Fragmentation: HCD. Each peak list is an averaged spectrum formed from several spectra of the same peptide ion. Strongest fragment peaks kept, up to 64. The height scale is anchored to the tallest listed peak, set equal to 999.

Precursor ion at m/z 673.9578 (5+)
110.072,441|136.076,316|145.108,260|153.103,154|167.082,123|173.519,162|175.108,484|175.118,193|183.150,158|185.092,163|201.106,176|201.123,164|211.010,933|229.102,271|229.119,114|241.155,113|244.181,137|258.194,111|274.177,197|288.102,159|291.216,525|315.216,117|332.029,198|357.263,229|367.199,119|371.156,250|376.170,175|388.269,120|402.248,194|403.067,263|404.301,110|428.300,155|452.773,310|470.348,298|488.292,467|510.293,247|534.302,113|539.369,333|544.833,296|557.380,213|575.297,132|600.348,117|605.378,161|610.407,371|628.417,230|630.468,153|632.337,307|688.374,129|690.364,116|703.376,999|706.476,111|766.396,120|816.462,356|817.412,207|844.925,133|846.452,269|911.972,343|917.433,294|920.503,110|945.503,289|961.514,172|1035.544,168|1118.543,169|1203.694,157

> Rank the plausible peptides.
* (itraq4)-VIISAPSADAPMFVMGVNHEK(itraq4)YDNSLK(itraq4) - confident, 99%

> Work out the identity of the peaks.
imm(H) 110.072 | imm(Y) 136.076 | whole tag 145.108 | b1 244.181 | y1 291.216 | b2 357.263 | internal PSAD 371.156 | internal PMF 376.170 | y2 404.301 | b3 470.348 | b4-H2O 539.369 | b4 557.380 | y4 605.378 | b5-H2O 610.407 | b5 628.417 | y15+++ 690.364 | y5-NH3 703.376 | y17+++ 766.396 | y12++ 846.452 | y13++ 911.972 | y14++ 961.514